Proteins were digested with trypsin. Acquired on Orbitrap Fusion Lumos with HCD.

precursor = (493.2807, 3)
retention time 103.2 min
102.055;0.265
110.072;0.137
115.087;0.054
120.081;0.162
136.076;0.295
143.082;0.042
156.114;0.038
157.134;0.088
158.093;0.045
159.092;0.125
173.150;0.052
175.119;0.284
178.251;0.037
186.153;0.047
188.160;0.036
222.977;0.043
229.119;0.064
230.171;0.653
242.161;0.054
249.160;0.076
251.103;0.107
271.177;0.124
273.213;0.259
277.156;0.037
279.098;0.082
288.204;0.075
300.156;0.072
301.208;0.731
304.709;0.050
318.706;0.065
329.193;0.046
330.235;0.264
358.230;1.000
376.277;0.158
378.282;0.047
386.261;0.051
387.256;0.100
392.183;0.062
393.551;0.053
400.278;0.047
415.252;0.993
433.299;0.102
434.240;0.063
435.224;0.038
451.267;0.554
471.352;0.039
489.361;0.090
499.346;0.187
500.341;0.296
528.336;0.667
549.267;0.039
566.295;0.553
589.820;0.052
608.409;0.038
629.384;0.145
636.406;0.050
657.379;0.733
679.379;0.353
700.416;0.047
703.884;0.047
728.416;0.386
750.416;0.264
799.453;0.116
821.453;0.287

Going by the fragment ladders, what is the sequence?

The precursor, m/z 493.2807 with charge state 3+, has neutral mass 1476.820 Da.

y ions in order from the C-terminus, measured from water plus a proton (19.018):
y1 175.119: +156.101 = R
y2 288.204: +113.085 = L/I
y3 451.267: +163.063 = Y
y4 566.295: +115.028 = D
y5 679.379: +113.084 = L/I
y6 750.416: +71.037 = A
y7 821.453: +71.037 = A
Final y -> MH+: 656.37 = residues left unassigned

b series, read from the N-terminus, beginning at a proton (1.007):
b1 301.208: +300.201 = A with the terminal +229.16
b2 415.252: +114.044 = N
b3 528.336: +113.084 = L/I
b4 657.379: +129.043 = E
b5 728.416: +71.037 = A
b6 799.453: +71.037 = A

The matched peptide reads [TMT6plex]-ANLEAALDYIR and has a calculated mass of 1476.814 Da. Note that the steps do not separate L from I.

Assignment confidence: 99%
Identified fragments:
102.055  imm(E)
115.087  AA-CO internal
136.076  imm(Y)
143.082  AA internal
158.093  y1-NH3
175.119  y1
229.119  LD internal
230.171  tag ion
249.160  YI-CO internal
251.103  DY-CO internal
271.177  y2-NH3
273.213  a1
277.156  YI internal
279.098  DY internal
288.204  y2
300.156  ALD internal
301.208  b1
387.256  a2
392.183  LDY internal
415.252  b2
434.240  y3-NH3
451.267  y3
500.341  a3
528.336  b3
549.267  y4-NH3
566.295  y4
629.384  a4
657.379  b4
679.379  y5
700.416  a5
728.416  b5
750.416  y6
799.453  b6
821.453  y7